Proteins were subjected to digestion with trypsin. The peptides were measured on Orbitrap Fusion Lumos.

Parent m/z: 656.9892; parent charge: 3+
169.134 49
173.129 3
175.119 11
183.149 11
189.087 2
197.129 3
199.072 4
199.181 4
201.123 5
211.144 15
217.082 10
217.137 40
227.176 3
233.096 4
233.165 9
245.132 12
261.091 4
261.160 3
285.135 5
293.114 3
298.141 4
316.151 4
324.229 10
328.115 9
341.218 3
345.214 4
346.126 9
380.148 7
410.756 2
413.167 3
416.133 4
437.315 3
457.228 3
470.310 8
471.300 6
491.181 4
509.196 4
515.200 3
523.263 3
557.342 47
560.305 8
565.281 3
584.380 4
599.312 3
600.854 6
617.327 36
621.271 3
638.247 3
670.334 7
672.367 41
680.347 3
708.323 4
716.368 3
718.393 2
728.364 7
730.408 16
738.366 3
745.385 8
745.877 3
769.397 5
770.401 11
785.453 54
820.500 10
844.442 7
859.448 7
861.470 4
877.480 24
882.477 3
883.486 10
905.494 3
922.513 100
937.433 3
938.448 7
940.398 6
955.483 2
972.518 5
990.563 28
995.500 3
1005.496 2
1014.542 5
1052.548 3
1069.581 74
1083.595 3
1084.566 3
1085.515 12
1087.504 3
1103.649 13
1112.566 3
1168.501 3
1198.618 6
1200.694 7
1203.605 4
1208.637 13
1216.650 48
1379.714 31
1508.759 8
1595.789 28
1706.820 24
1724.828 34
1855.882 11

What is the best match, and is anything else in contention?
LMESEYFFHLDSPVVR - high, 99%

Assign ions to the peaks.
y8 922.513, y9 1069.581, y7 785.453, int(PV-CO) 169.134, y10 1216.650, y5 557.342, y6 672.367, a2 217.137, y14 1724.828, y11 1379.714, y13 1595.789, y14-H2O 1706.820, b2 245.132, y1 175.119, y15 1855.882, int(ES) 217.082, int(ESE-H2O) 328.115, int(ESE) 346.126, y4 470.310, y12 1508.759, int(SEY) 380.148, int(FH) 285.135, int(ME) 261.091, int(LDS) 316.151, int(LDS-H2O) 298.141, int(ES-H2O) 199.072, int(ME-CO) 233.096, y8-NH3 905.494, y9-NH3 1052.548, int(EY) 293.114, int(PV) 197.129, y12-H2O++ 745.877, int(ES-CO) 189.087

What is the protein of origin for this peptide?
Pyruvate dehydrogenase E1 component subunit beta (g.38654, A0A1B6F652, Cuerna arida), residues 300 to 315.